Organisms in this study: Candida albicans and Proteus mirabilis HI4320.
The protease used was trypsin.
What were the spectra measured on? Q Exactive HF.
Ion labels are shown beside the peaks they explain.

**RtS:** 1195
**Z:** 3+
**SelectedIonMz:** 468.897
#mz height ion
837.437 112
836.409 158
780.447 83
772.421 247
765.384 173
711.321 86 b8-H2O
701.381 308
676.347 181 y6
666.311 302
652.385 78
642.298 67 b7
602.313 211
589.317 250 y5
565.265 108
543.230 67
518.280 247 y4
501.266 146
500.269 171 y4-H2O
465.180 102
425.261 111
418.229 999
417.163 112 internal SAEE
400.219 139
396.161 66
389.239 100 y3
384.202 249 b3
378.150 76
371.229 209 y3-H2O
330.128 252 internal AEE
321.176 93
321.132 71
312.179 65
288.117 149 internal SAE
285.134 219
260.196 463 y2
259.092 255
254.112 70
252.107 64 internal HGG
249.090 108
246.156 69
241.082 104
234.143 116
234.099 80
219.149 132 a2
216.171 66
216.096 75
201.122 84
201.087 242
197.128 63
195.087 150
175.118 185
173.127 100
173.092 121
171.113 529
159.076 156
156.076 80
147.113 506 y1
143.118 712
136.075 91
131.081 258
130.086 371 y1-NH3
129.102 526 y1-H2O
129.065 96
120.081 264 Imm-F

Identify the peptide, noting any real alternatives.
- VFHGGSGSSAEEIK: 0.99

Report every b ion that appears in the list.
b3 and b7.

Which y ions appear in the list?
y1, y2, y3, y4, y5 and y6.

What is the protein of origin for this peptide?
Fructose-bisphosphate aldolase (fbaA, B4EUH9, Proteus mirabilis), residues 263 to 276.